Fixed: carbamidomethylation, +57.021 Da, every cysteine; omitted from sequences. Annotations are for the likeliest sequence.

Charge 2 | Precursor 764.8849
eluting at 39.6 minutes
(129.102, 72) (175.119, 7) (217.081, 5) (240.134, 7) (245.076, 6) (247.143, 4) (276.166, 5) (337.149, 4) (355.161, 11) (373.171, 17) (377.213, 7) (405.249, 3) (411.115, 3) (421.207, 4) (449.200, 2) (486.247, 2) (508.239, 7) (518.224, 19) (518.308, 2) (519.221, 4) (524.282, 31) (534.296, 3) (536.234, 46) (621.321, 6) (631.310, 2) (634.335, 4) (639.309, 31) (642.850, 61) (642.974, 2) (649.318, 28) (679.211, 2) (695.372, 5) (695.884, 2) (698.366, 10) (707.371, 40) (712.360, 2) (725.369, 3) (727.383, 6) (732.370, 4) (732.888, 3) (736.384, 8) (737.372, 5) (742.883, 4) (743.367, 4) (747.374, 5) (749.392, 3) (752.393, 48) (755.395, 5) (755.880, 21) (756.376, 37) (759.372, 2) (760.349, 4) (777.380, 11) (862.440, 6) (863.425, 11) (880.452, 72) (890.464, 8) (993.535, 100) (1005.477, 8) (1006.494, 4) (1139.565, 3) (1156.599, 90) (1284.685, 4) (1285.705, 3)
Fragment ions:
175.119  y1
276.166  y2
377.213  y3
524.282  y4
639.309  y5
752.393  y6
880.452  y7
993.535  y8
1156.599  y9
1284.685  y10
642.850  y10^2
707.371  y11^2
245.076  b2
373.171  b3
536.234  b4
649.318  b5
777.380  b6
890.464  b7
862.440  y7-H2O
863.425  y7-NH3
1139.565  y9-NH3
634.335  y10-NH3^2
698.366  y11-H2O^2
355.161  b3-H2O
518.224  b4-H2O
631.310  b5-H2O
759.372  b6-H2O
760.349  b6-NH3
217.081  a2
508.239  a4
621.321  a5
755.880  precursor-H2O^2
756.376  precursor-NH3^2
405.249  int(KYL)
421.207  int(EKY)
534.296  int(EKYL)
Peptide candidates: {"DEKYLQLDFTTR": "firm"}
Chemical formula: C68H105N17O23
Monoisotopic mass: 1527.7569 Da
Mass error: -1.1 ppm
Matched intensity: 81%
Backbone bonds with an ion: 11 of 11
Precursor neutral mass: 1527.755 Da
Order not fixed by the main ion series: none

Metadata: The sample: run type: standard. Fragmentation | HCD. The peptides are synthetic standards.